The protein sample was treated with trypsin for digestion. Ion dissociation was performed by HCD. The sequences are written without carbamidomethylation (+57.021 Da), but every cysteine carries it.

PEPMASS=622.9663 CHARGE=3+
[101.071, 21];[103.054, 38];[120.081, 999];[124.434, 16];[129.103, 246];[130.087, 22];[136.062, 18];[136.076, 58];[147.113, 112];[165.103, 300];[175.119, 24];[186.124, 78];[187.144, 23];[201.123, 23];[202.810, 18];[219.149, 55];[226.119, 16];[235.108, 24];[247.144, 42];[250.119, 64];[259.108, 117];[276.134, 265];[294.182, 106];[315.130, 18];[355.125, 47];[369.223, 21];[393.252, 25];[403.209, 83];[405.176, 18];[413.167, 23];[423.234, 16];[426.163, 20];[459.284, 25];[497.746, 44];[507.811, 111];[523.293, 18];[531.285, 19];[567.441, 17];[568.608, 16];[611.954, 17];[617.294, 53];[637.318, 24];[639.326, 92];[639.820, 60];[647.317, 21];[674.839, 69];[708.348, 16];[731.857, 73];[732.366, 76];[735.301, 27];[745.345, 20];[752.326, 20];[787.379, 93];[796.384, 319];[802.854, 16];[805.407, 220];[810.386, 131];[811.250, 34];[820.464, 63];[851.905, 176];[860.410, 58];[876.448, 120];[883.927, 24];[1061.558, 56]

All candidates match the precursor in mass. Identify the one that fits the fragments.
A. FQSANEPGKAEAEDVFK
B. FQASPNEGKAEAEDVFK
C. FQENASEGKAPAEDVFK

Result: C, FQENASEGKAPAEDVFK. b and y ions matched in the spectrum: 8 for A, 8 for B and 17 for C.

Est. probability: 99%
Peak annotations: {"imm Q": 101.071, "imm F": 120.081, "y(1)-H2O": 129.103, "y(1)-NH3": 130.087, "y(1)": 147.113, "internal GK": 186.124, "internal VF-CO": 219.149, "internal VF": 247.144, "b(2)-NH3": 259.108, "b(2)": 276.134, "y(2)": 294.182, "internal ENA": 315.130, "y(3)": 393.252, "y(7)^2+": 403.209, "b(3)": 405.176, "internal PAED": 413.167, "y(10)^2+": 531.285, "precursor-NH3^3+": 617.294, "y(5)": 637.318, "y(12)^2+": 639.326, "y(13)^2+": 674.839, "y(6)": 708.348, "y(14)^2+": 731.857, "y(15)-H2O^2+": 787.379, "y(15)^2+": 796.384, "y(7)": 805.407, "y(16)^2+": 860.410, "y(8)": 876.448, "y(10)": 1061.558}